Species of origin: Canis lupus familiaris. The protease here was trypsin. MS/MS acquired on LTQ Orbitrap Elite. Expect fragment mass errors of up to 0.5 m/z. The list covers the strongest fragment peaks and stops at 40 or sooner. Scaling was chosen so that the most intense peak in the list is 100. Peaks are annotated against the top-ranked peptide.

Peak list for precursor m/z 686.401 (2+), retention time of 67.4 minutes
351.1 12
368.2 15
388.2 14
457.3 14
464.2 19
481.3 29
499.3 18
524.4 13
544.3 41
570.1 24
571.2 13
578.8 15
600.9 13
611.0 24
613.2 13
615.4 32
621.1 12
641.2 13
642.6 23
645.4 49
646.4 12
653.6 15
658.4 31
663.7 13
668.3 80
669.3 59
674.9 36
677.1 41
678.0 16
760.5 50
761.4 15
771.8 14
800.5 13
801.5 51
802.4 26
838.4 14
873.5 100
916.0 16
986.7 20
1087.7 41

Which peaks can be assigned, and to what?
- y5, 645.4
- y6 +D, 760.5
- y7 +L, 873.5
- y8 +I, 986.7
- y9 +T, 1087.7
- b5, 499.3
- b4-H2O, 368.2
- b5-H2O, 481.3
- a8, 800.5
- y4 or y9 2+, 544.3
- precursor-H2O 2+, 677.1
- y5 isotope, 646.4
- y6 isotope, 761.4

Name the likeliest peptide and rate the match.
ANVTILDTQIRK (prob. 99%)